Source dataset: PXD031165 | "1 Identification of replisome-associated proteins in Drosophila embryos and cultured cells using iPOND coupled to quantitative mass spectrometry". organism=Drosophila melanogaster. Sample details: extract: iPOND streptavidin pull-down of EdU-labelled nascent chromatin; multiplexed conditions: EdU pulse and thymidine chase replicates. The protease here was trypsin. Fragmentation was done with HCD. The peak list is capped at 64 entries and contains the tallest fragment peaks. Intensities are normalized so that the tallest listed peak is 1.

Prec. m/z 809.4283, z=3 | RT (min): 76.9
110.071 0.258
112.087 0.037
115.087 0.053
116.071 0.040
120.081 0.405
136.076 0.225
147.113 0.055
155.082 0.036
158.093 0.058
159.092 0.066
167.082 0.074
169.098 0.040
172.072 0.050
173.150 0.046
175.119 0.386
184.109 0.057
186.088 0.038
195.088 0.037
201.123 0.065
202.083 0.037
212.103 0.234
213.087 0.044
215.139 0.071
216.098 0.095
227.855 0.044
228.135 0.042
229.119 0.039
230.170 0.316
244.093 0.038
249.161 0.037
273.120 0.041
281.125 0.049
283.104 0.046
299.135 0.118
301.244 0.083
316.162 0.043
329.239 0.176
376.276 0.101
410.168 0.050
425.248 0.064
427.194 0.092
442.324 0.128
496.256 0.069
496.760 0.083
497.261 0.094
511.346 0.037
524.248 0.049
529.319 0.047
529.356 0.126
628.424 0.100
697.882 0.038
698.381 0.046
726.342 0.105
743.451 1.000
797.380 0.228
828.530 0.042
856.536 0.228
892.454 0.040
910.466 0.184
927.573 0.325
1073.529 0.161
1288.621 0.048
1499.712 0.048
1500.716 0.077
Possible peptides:
1. (+229.16)-VISVDIAPNSQYIATTSFDR (confidence 0.99)
Molecular formula: C105[13C]4H173N26[15N]O35
Precursor error: -2.5 ppm
Bonds covered: 14 of 19
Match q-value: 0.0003
Source protein: SD09427p (U4-U6-60K, Q9VVI0)
Measured neutral mass: 2425.263 Da
Peak annotations:
110.071 0.258 "?"
112.087 0.037 "imm. R-NH3"
115.087 0.053 "?"
116.071 0.040 "?"
120.081 0.405 "imm. F"
136.076 0.225 "imm. Y"
147.113 0.055 "?"
155.082 0.036 "?"
158.093 0.058 "y1-NH3+"
159.092 0.066 "?"
167.082 0.074 "?"
169.098 0.040 "int AP"
172.072 0.050 "?"
173.150 0.046 "?"
175.119 0.386 "y1+"
184.109 0.057 "int PN-CO"
186.088 0.038 "?"
195.088 0.037 "?"
201.123 0.065 "int IS"
202.083 0.037 "int NS"
212.103 0.234 "int PN"
213.087 0.044 "?"
215.139 0.071 "?"
216.098 0.095 "int SQ"
227.855 0.044 "?"
228.135 0.042 "?"
229.119 0.039 "int DI"
230.170 0.316 "intact tag"
244.093 0.038 "?"
249.161 0.037 "?"
273.120 0.041 "y2-NH3+"
281.125 0.049 "int PNS-H2O"
283.104 0.046 "?"
299.135 0.118 "int PNS"
301.244 0.083 "a1+"
316.162 0.043 "?"
329.239 0.176 "b1+"
376.276 0.101 "?"
410.168 0.050 "?"
425.248 0.064 "?"
427.194 0.092 "int PNSQ"
442.324 0.128 "b2+"
496.256 0.069 "?"
496.760 0.083 "?"
497.261 0.094 "?"
511.346 0.037 "b3-H2O+"
524.248 0.049 "y4+"
529.319 0.047 "?"
529.356 0.126 "b3+"
628.424 0.100 "b4+"
697.882 0.038 "?"
698.381 0.046 "?"
726.342 0.105 "y6+"
743.451 1.000 "b5+"
797.380 0.228 "y7+"
828.530 0.042 "?"
856.536 0.228 "b6+"
892.454 0.040 "y8-H2O+"
910.466 0.184 "y8+"
927.573 0.325 "b7+"
1073.529 0.161 "y9+"
1288.621 0.048 "y11+"
1499.712 0.048 "y13+"
1500.716 0.077 "y13+ isotope"